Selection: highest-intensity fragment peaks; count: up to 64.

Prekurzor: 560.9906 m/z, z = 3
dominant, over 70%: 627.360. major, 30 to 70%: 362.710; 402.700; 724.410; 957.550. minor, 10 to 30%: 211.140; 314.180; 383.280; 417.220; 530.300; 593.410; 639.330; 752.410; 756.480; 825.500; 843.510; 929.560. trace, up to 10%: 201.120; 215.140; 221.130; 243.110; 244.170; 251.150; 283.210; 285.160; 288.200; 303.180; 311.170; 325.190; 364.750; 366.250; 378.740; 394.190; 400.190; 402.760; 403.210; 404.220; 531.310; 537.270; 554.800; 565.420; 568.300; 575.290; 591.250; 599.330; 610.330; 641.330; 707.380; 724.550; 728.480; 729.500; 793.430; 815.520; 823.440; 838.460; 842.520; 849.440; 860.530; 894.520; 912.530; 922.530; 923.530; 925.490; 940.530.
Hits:
  LIRPLYSNPPLNGAR 99%
PTMs: none
Formula: C76H125N23O20
Bonds covered: 9 of 14
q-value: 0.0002
Annotation:
  627.36 y(6)
  362.71 y(7)^2
  724.41 y(7)
  957.55 b(8)
  593.41 b(5)
  929.56 a(8)
  314.18 y(6)^2
  530.30 y(5)
  417.22 y(4)
  825.50 b(7)-H2O
  756.48 b(6)
  843.51 b(7)
  383.28 b(3)
  565.42 a(5)
  815.52 a(7)
  728.48 a(6)
  303.18 y(3)
  610.33 y(6)-NH3
  838.46 y(8)
  707.38 y(7)-NH3
  400.19 y(4)-NH3
  243.11 int. NGA
  288.20 b(5)-H2O^2
  940.53 b(8)-NH3
  325.19 int. PLN
  925.49 y(9)
  366.25 b(3)-NH3
  378.74 b(6)^2
  641.33 y(12)-NH3^2

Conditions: The sample material stems from Rattus norvegicus. The protein sample was treated with trypsin for digestion. The measurements were made on Q Exactive HF-X.